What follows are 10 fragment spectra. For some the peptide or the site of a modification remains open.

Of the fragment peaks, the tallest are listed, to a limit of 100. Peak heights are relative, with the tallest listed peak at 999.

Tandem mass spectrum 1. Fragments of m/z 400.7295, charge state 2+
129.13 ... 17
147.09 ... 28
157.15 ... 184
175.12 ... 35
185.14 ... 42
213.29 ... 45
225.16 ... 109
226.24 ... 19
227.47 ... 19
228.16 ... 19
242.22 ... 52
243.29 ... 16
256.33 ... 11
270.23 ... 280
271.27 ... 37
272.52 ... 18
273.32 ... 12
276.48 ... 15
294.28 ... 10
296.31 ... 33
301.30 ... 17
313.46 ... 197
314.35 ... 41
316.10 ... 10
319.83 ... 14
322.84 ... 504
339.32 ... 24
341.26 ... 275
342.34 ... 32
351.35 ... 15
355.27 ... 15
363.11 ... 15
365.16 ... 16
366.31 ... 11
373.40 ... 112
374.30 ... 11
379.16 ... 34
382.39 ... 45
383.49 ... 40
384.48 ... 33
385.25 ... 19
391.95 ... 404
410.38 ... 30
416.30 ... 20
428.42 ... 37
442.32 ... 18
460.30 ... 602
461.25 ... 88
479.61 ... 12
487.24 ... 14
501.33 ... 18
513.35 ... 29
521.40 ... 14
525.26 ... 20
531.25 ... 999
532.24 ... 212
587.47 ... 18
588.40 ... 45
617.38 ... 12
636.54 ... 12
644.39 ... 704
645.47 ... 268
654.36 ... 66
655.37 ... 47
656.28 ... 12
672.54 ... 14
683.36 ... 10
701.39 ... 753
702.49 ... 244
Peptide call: VGLASPEK
P(correct): 99%
Mods: none; Chemical formula: C35H61N9O12
Annotated peaks: 147.09 y1, 373.40 y3, 460.30 y4, 531.25 y5, 644.39 y6, 322.84 y6(2+), 701.39 y7, 157.15 b2, 270.23 b3, 341.26 b4, 428.42 b5, 525.26 b6, 654.36 b7, 513.35 y5-18, 410.38 b5-18, 242.22 a3, 391.95 prec-18(2+), 374.30 y3 iso1, 461.25 y4 iso1, 532.24 y5 iso1, 645.47 y6 iso1, 702.49 y7 iso1

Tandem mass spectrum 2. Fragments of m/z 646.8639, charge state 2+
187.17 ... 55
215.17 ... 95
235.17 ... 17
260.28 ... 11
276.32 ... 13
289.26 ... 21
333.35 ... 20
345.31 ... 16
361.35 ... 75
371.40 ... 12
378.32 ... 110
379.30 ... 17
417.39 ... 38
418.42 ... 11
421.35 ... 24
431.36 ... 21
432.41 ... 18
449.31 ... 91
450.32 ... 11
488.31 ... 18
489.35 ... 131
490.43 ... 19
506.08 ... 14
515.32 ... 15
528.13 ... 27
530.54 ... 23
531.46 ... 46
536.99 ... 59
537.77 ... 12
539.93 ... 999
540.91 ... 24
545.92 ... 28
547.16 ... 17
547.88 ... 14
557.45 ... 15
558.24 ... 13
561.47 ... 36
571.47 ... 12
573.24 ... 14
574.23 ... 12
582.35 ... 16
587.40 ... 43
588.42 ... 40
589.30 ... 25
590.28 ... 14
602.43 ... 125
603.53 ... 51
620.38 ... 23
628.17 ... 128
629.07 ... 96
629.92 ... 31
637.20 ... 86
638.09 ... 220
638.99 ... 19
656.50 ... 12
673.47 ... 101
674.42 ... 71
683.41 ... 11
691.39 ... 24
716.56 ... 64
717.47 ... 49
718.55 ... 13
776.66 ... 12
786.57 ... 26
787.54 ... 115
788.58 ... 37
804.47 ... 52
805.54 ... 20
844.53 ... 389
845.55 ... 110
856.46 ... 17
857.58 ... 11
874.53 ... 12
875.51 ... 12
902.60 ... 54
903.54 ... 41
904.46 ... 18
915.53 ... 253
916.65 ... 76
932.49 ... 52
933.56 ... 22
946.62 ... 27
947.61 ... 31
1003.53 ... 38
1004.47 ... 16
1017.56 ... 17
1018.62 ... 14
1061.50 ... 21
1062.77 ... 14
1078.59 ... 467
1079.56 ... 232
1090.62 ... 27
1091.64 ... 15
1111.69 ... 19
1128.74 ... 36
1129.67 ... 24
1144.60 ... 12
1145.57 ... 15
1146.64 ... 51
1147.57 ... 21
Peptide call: M(ox)QLRKMQTIK
P(correct): 85%
Mods: oxidation on M1; Chemical formula: C54H101N17O15S2
Annotated peaks: 489.35 y4, 620.38 y5, 673.47 b5, 804.47 b6, 932.49 b7, 1146.64 b9, 602.43 y5-18, 786.57 b6-18, 787.54 b6-17, 915.53 b7-17, 638.09 prec-18(2+), 490.43 y4 iso1, 603.53 y5-18 iso1, 788.58 b6-17 iso1, 805.54 b6 iso1, 916.65 b7-17 iso1, 933.56 b7 iso1, 1147.57 b9 iso1

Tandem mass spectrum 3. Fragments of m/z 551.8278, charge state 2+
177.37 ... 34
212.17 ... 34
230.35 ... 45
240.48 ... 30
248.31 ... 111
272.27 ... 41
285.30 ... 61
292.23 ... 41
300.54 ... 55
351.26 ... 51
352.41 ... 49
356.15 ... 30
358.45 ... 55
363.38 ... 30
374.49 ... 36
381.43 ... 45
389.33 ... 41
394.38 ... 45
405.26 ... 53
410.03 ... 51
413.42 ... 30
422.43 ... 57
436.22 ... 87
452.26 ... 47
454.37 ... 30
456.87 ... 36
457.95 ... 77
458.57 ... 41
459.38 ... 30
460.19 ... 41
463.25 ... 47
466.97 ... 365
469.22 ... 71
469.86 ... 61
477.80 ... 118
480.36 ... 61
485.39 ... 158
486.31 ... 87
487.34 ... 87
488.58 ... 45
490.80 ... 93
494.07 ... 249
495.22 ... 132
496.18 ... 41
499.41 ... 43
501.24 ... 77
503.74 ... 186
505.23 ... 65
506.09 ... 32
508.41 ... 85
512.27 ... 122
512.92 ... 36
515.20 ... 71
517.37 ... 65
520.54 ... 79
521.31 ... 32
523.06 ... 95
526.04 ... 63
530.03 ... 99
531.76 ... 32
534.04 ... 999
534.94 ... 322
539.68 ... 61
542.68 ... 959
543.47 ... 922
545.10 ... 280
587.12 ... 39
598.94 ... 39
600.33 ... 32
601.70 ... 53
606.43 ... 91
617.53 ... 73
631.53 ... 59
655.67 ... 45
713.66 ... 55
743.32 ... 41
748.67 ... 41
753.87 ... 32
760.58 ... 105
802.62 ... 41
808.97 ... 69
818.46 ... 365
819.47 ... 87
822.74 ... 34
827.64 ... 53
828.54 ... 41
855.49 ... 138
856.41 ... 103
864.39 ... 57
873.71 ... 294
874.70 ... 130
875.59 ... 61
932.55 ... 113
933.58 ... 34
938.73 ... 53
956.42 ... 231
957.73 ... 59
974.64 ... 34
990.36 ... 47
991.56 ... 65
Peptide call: unassigned

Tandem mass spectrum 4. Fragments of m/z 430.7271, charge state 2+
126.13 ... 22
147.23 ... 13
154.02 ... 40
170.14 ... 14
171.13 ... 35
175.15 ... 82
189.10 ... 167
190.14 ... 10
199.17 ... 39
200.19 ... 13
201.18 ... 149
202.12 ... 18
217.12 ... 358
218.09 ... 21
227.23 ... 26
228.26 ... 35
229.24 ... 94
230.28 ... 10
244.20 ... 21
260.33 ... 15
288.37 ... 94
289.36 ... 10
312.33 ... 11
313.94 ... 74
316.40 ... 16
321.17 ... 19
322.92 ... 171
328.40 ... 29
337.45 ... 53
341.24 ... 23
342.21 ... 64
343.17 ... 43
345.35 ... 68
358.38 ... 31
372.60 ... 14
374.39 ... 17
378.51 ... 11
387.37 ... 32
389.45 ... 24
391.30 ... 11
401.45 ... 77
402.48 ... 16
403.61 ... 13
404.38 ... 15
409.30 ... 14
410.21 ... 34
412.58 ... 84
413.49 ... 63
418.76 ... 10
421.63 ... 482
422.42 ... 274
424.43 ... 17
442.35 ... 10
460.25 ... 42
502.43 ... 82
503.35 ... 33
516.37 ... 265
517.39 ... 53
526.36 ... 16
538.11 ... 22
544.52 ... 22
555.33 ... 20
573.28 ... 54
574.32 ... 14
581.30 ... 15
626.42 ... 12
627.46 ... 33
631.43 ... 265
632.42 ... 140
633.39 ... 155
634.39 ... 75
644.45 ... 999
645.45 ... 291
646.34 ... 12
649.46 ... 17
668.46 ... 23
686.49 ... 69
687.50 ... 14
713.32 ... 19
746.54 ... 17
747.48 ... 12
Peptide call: SEQDLLR
P(correct): 90%
Mods: none; Chemical formula: C35H61N11O14
Annotated peaks: 175.15 y1, 288.37 y2, 401.45 y3, 516.37 y4, 644.45 y5, 322.92 y5(2+), 387.37 y6(2+), 217.12 b2, 345.35 b3, 460.25 b4, 573.28 b5, 686.49 b6, 627.46 y5-17, 199.17 b2-18, 555.33 b5-18, 668.46 b6-18, 189.10 a2, 421.63 prec-18(2+), 402.48 y3 iso1, 517.39 y4 iso1, 574.32 b5 iso1, 645.45 y5 iso1, 687.50 b6 iso1

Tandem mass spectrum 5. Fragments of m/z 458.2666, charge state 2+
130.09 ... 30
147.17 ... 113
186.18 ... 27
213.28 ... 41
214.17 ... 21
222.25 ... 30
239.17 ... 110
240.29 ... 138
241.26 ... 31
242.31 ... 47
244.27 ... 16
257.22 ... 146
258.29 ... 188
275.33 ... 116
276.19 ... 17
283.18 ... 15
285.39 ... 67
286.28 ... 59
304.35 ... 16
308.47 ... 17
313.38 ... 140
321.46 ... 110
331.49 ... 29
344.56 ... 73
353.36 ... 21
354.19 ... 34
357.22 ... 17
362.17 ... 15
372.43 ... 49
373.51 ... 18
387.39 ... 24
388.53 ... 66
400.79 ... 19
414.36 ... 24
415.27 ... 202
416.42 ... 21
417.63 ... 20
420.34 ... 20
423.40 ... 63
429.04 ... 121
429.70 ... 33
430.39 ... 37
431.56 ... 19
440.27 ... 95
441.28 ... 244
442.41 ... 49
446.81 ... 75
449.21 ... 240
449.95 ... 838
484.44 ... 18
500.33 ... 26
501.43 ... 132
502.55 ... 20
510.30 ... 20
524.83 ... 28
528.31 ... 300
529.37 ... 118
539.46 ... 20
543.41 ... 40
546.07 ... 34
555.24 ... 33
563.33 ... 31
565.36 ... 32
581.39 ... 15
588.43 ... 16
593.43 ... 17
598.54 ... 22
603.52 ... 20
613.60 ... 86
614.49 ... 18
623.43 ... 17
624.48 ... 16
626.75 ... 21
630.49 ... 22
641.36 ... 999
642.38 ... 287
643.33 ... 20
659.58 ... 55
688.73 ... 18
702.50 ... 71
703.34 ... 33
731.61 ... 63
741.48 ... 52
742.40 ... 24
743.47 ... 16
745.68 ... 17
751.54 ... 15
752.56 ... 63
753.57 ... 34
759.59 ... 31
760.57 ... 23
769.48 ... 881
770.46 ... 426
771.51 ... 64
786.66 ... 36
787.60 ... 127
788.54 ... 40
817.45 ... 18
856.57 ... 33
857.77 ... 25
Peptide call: ERELLQK
P(correct): 85%
Mods: none; Chemical formula: C39H70N12O13
Annotated peaks: 147.17 y1, 275.33 y2, 501.43 y4, 630.49 y5, 415.27 b3, 528.31 b4, 641.36 b5, 321.46 b5(2+), 769.48 b6, 130.09 y1-17, 257.22 y2-18, 510.30 b4-18, 258.29 a2, 500.33 a4, 741.48 a6, 449.21 prec-18(2+), 416.42 b3 iso1, 502.55 y4 iso1, 529.37 b4 iso1, 642.38 b5 iso1, 770.46 b6 iso1

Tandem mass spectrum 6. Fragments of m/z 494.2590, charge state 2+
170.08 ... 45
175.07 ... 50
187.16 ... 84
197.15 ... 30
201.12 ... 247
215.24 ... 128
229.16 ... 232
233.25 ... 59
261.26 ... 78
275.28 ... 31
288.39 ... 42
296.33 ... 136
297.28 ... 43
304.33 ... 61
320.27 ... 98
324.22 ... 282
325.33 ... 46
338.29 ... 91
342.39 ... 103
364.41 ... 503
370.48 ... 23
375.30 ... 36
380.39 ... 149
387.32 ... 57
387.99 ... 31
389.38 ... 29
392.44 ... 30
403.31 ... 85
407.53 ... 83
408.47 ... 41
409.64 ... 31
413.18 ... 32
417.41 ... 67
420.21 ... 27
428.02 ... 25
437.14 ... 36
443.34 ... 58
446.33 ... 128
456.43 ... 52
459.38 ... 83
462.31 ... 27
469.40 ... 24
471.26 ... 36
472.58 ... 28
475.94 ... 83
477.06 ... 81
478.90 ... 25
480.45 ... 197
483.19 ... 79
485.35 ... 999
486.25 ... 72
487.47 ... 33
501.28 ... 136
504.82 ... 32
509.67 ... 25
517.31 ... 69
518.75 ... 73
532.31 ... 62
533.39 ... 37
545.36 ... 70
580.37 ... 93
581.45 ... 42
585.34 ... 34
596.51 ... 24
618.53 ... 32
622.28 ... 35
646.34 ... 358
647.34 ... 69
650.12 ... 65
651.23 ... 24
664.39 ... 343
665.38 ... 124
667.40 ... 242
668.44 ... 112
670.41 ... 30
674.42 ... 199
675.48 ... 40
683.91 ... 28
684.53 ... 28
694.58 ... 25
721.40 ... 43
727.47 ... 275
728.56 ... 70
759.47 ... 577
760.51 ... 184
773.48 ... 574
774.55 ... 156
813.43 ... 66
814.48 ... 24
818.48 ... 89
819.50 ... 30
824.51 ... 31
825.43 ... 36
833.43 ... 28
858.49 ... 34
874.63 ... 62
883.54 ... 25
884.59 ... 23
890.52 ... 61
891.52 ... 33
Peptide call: EVLDQVER
P(correct): 50%
Annotated peaks: 175.07 y1, 304.33 y2, 403.31 y3, 646.34 y5, 759.47 y6, 380.39 y6(2+), 858.49 y7, 229.16 b2, 342.39 b3, 585.34 b5, 684.53 b6, 813.43 b7, 324.22 b3-18, 667.40 b6-17, 201.12 a2, 485.35 prec-18(2+), 647.34 y5 iso1, 668.44 b6-17 iso1, 760.51 y6 iso1, 814.48 b7 iso1

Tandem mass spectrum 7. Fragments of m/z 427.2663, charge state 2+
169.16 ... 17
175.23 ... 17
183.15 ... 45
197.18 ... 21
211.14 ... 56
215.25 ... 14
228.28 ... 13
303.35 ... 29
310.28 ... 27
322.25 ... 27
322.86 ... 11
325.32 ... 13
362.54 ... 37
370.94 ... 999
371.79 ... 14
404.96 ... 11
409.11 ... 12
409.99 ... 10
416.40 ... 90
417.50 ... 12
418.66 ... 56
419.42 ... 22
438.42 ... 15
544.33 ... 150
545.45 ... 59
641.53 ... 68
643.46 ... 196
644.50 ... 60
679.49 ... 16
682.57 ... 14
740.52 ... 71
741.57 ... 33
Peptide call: LPVQLQR
P(correct): 45%
Not ruled out: IPVQLQR 45%
Annotated peaks (best match): 303.35 y2, 416.40 y3, 544.33 y4, 643.46 y5, 322.25 y5(2+), 740.52 y6, 370.94 y6(2+), 211.14 b2, 310.28 b3, 183.15 a2, 417.50 y3 iso1, 545.45 y4 iso1, 644.50 y5 iso1, 741.57 y6 iso1

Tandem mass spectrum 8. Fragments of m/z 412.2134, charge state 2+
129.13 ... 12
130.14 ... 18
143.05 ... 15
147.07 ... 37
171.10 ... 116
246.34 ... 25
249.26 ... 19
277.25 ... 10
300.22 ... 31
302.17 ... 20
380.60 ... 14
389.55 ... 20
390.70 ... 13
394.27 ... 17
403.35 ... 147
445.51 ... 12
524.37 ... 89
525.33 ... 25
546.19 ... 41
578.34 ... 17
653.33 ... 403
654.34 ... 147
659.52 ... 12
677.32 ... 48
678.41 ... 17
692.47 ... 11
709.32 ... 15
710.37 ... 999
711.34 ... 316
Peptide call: IGEDYVK
P(correct): 75%
Annotated peaks: 147.07 y1, 246.34 y2, 524.37 y4, 653.33 y5, 710.37 y6, 171.10 b2, 300.22 b3, 677.32 b6, 403.35 prec-18(2+), 525.33 y4 iso1, 654.34 y5 iso1, 678.41 b6 iso1, 711.34 y6 iso1

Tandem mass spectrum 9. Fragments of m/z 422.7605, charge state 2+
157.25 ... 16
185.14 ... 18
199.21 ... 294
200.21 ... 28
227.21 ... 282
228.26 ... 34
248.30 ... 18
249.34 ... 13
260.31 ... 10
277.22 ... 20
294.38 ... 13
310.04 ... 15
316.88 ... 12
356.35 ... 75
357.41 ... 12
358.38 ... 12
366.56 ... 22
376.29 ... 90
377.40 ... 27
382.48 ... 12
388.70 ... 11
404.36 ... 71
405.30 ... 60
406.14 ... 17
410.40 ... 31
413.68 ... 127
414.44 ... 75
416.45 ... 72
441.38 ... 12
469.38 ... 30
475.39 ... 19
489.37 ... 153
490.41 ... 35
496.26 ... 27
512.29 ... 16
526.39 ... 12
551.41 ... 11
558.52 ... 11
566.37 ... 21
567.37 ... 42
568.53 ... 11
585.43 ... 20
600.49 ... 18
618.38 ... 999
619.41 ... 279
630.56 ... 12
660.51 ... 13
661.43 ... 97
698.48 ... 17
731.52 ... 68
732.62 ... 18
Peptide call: IIEITGAK
P(correct): 80%
Annotated peaks: 376.29 y4, 489.37 y5, 618.38 y6, 731.52 y7, 227.21 b2, 356.35 b3, 469.38 b4, 199.21 a2, 413.68 prec-18(2+), 357.41 b3 iso1, 377.40 y4 iso1, 490.41 y5 iso1, 619.41 y6 iso1, 732.62 y7 iso1

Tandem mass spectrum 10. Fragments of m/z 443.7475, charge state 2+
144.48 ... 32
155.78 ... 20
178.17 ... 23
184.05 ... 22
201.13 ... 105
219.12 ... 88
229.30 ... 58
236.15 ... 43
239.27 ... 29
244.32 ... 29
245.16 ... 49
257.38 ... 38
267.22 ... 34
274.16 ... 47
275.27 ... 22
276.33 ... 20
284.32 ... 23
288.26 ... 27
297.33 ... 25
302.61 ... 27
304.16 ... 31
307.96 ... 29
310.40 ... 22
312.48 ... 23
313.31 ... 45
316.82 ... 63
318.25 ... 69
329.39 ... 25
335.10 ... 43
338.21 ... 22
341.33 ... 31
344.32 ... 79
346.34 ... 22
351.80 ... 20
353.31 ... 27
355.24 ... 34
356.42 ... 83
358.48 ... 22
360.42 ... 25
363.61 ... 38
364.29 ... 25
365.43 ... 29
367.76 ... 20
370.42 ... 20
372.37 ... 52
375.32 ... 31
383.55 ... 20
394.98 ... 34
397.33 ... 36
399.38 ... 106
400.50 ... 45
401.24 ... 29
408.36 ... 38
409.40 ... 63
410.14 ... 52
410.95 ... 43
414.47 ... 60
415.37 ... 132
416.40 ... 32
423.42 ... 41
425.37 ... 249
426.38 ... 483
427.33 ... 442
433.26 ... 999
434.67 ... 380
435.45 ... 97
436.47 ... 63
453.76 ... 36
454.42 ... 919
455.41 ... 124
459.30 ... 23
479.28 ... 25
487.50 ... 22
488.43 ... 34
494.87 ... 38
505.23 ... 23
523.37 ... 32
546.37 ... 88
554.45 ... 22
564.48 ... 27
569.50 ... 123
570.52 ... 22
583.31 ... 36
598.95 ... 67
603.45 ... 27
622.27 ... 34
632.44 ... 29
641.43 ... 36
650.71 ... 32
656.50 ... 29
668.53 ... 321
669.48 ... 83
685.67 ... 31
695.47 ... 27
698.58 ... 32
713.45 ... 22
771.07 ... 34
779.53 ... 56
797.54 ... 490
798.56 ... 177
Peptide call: no reliable match

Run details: The enzyme used for digestion was trypsin. Low-resolution MS/MS; allow 0.5 m/z on fragment masses.